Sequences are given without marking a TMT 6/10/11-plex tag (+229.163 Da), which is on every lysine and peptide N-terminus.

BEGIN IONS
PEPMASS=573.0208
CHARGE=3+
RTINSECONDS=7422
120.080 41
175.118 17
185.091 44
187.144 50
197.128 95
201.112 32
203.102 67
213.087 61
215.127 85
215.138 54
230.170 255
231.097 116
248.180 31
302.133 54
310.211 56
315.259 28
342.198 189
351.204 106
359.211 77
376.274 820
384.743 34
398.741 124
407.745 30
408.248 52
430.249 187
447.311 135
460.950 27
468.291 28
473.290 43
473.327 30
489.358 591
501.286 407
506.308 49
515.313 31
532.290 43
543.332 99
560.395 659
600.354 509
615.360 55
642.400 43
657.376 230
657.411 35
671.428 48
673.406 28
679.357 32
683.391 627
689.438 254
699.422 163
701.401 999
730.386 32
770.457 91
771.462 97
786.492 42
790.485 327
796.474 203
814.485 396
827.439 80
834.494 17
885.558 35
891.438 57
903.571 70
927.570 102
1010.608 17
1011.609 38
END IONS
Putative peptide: EAAVTILTEALK
Estimated confidence: near certain, 99%
Mods: only the fixed ones; Chemical formula: C72[13C]8H139N15[15N]2O23; Bonds covered: 11 of 11; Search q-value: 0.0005; Stretches of unproven order: none
Annotation:
- internal TI-CO, 187.144
- internal TI-H2O, 197.128
- internal TE-CO, 203.102
- internal TE-H2O, 213.087
- internal TI, 215.138
- cleaved tag, 230.170
- internal TE, 231.097
- internal TEA, 302.133
- b1, 359.211
- y1, 376.274
- b2, 430.249
- a3, 473.290
- y2, 489.358
- b3, 501.286
- y3, 560.395
- b4, 600.354
- y4-H2O, 671.428
- a5, 673.406
- b5-H2O, 683.391
- y4, 689.438
- b5, 701.401
- a6, 786.492
- y5, 790.485
- b6-H2O, 796.474
- b6, 814.485
- y6-H2O, 885.558
- y6, 903.571
- b7, 927.570
- b8-H2O, 1010.608

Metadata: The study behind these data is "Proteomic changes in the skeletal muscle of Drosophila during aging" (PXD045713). Sample: Drosophila melanogaster. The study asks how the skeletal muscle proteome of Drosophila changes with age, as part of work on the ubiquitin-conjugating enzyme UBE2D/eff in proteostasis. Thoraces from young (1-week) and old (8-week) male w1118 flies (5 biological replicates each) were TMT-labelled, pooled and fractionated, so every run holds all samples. Conditions of this sample: run type: fraction series; strain: w1118; material: thorax (skeletal muscle), male; mixed conditions: age 1 week and 8 weeks; fraction: 1. The peptides come from proteins digested with trypsin. Tandem mass spectra were obtained on Orbitrap Fusion by means of HCD fragmentation.